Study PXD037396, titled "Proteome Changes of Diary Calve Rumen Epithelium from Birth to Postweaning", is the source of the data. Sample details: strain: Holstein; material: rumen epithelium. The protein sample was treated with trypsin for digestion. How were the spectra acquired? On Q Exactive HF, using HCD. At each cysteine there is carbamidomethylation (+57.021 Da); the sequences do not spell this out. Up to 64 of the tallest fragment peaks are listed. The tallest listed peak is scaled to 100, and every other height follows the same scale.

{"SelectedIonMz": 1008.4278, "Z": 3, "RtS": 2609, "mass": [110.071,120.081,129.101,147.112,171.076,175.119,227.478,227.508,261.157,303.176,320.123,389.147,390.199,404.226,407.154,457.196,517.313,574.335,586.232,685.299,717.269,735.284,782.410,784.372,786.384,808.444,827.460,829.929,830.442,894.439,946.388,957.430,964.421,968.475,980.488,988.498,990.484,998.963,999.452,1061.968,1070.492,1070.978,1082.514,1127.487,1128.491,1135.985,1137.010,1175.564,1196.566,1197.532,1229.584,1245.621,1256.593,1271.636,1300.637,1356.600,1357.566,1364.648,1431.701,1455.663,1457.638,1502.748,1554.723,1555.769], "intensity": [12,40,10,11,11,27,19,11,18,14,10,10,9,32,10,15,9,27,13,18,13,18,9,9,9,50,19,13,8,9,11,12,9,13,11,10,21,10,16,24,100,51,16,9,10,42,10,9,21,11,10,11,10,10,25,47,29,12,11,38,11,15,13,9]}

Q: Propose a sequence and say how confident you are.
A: N(deam)GFSCSVMPETEEVVCNNCPHGITGAR - fairly confident, 90%

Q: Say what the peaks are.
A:
imm(H)	110.071
imm(F)	120.081
y1	175.119
y3	303.176
b3	320.123
b4-H2O	389.147
y4	404.226
b4	407.154
internal PETE	457.196
y5	517.313
y6	574.335
b7-H2O	735.284
y8	808.444
y17^2	957.430
y9	968.475
y19-NH3^2	1061.968
y19^2	1070.492
y10	1082.514
y20-NH3^2	1127.487
y20^2	1135.985
y11	1196.566
y12	1356.600
y13	1455.663
y14	1554.723

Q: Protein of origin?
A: Laminin subunit gamma-2 (LAMC2, A0AAA9ST58), residues 466 to 492.

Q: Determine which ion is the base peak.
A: The peak at m/z 1070.492 belongs to y19^2, i.e. the last 19 residues (PETEEVVCNNCPHGITGAR), charge 2+.